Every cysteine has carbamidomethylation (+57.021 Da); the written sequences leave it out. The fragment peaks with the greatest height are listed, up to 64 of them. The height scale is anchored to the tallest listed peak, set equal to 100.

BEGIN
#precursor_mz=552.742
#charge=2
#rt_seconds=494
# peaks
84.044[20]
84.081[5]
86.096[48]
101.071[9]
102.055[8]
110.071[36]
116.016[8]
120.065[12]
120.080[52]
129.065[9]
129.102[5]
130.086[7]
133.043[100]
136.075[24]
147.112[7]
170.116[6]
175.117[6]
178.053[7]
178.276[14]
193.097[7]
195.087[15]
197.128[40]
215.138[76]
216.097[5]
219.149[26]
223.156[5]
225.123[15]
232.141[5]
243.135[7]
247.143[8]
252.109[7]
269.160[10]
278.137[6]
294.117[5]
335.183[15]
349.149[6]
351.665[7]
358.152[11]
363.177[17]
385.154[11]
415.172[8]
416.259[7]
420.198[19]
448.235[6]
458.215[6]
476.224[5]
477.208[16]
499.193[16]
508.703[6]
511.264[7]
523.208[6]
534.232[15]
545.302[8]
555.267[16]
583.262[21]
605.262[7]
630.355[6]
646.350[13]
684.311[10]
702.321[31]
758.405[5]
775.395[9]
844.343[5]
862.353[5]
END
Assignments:
120.07  y1 +T
477.21  y4 +HGY
534.23  y5 +G
605.26  y6 +A
702.32  y7 +P
351.67  y7(2+)
862.35  y8 +C
243.14  b2 +EI
684.31  y7-18
844.34  y8-18
225.12  b2-18
385.15  b3-18
102.06  a1
215.14  a2
252.11  internal GHG
358.15  internal HGY
363.18  internal PAGH
415.17  internal GHGY
420.20  internal PAGHG
583.26  internal PAGHGY
84.04  immonium E-18
86.10  immonium L/I
110.07  immonium H
133.04  immonium C(cam)
136.08  immonium Y
Best hit: EICPAGHGYT
Confidence: 0.99
Mods: only the fixed ones; Chemical formula: C47H69N13O16S; Monoisotopic mass: 1103.4706 Da; Cleavages seen: 6 of 9; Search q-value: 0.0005; Protein's organism: Homo sapiens; Neutral mass: 1103.469 Da; Cleavage: one end was not made by the enzyme

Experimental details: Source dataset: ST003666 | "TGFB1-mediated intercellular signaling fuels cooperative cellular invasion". The sample analysed here came from Homo sapiens. The sample: material: conditioned medium; strain: follower subpopulation. Protease used: trypsin. Precursors were fragmented using HCD; instrument: Thermo Orbitrap Fusion Lumos Tribrid.